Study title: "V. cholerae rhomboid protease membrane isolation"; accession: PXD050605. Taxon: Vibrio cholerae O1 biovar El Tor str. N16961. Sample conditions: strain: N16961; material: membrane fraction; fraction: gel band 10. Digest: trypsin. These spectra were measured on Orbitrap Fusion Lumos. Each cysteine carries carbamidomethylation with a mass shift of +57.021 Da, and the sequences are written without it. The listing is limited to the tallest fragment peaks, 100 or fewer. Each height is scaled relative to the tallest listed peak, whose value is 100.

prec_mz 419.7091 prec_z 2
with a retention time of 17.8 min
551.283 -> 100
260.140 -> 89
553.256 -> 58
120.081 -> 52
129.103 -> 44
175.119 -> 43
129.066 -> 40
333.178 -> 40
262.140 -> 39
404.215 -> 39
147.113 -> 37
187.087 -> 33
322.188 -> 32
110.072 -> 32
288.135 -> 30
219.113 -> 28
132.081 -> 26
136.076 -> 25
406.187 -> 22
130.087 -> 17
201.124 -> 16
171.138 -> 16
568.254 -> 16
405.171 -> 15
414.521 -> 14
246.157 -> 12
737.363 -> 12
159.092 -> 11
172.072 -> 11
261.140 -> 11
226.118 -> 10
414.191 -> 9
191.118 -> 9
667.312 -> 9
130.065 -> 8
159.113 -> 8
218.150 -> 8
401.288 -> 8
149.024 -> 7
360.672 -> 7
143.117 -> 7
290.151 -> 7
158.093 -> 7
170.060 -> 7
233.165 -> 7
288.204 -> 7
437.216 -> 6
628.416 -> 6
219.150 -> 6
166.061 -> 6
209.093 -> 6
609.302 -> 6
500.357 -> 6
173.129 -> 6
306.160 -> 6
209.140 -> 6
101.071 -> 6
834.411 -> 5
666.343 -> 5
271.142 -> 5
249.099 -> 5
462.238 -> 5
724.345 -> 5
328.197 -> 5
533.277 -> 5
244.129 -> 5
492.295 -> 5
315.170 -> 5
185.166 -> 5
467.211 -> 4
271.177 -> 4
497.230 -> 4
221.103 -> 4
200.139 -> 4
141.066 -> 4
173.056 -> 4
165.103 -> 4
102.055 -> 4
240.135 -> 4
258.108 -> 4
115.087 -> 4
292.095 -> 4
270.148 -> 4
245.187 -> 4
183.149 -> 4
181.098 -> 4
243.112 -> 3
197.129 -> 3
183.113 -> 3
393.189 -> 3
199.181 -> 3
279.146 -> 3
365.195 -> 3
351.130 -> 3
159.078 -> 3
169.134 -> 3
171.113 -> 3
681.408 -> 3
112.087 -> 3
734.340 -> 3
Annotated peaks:
- Imm-F, 120.08
- y1-H2O, 129.10
- y1-NH3, 130.09
- y1, 147.11
- Imm-W, 159.09
- y2-H2O, 244.13
- AAD internal, 258.11
- a2, 260.14
- y2, 262.14
- b2, 288.14
- FAA internal, 290.15
- y3-H2O, 315.17
- y3, 333.18
- y6-NH3++, 360.67
- y4, 404.22
- y5-H2O, 533.28
- y5, 551.28
- y6, 737.36
Candidate sequences:
#1 TWFAADK (prob. 0.99)
Elemental formula: C40H55N9O11 | Theoretical neutral mass: 837.4021 Da | Error: +1.8 ppm | Cleavages seen: 6 of 6 | Protein: Fumarate reductase flavoprotein subunit (VC_2656, Q9KNS5) | Residues: 125-131 | Species: Vibrio cholerae | Neutral mass: 837.404 Da | Residues whose order the peaks leave open: none